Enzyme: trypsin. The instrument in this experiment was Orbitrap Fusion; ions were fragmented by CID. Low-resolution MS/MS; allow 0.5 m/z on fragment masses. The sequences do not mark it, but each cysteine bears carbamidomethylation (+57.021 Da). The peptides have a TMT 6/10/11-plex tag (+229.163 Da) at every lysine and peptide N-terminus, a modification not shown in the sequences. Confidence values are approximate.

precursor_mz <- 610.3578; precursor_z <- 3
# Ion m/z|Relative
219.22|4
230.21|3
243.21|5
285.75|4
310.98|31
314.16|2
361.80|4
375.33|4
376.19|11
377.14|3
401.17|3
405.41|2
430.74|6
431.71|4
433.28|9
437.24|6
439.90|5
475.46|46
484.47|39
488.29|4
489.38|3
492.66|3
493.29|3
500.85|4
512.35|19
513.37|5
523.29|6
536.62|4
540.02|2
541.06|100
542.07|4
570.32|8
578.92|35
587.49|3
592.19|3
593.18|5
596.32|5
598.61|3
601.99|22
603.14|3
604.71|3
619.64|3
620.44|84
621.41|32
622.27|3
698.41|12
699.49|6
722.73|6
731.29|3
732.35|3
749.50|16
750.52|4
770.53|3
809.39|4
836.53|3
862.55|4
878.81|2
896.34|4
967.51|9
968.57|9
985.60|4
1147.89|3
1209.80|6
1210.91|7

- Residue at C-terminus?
  K = lysine.

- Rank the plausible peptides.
  GPGAPLSSALEPFK
Reliability: 99%

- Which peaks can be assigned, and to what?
  y1 at 376.19, y2 at 523.29, y3 at 620.44, y3^2 at 310.98, y4 at 749.50, y5 at 862.55, b4 at 512.35, b7 at 809.39, b7^2 at 405.41, b9 at 967.51, b9^2 at 484.47, b10^2 at 541.06, b11 at 1209.80, y9-18^2 at 601.99, b9-18^2 at 475.46, y1 M+1 at 377.14, b4 M+1 at 513.37, y3 M+1 at 621.41, y4 M+1 at 750.52

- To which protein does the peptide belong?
  CYTH domain-containing protein (PAPYR_7448, A0ABQ8UD12), residues 88 to 101.

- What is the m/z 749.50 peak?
  m/z 749.50 = y4; the last 4 residues (EPFK), charge 1+.

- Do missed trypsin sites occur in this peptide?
  None were missed.

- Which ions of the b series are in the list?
  b4, b7, b9, b10 and b11.